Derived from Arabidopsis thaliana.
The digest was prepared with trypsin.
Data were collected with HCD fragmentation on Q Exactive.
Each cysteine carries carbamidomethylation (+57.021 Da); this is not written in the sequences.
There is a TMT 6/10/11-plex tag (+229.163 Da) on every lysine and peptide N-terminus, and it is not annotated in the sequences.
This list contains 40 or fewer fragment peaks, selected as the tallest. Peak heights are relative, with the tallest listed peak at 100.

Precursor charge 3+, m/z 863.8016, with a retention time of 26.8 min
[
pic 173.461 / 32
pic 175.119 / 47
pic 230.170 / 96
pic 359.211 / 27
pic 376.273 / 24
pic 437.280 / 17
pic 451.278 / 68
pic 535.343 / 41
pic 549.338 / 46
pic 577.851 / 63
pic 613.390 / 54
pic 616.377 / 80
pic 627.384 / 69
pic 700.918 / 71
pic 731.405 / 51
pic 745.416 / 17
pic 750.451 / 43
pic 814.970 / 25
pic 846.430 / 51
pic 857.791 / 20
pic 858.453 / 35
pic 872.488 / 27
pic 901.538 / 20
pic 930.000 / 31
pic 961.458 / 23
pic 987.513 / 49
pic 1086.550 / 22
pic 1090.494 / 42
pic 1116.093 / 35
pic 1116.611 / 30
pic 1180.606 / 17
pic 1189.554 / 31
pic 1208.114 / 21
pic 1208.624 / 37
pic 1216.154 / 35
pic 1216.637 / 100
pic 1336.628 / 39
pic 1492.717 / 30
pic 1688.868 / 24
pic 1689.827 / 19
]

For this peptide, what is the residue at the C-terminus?
That is arginine (R).

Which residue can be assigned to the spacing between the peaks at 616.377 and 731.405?
That is a gap of 115.028, so it matches aspartate (D) (residue mass 115.027).

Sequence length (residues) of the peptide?
Peptide length = 20 residues.

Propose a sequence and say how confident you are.
1) EGGAKPVGVFVEDDDNTILR, very strong, 99%

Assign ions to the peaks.
ion	m/z
y1	175.119
y5	616.377
y6	731.405
y7	846.430
y8	961.458
y9	1090.494
y11	1336.628
y13	1492.717
y19 2+	1116.093
b1	359.211
b5 2+	451.278
b7 2+	549.338
b8 2+	577.851
b9 2+	627.384
b10 2+	700.918
b11 2+	750.451
b12 2+	814.970
b13 2+	872.488
b14 2+	930.000
b15 2+	987.513
b17-NH3 2+	1086.550
parent-H2O 3+	857.791
tag ion	230.170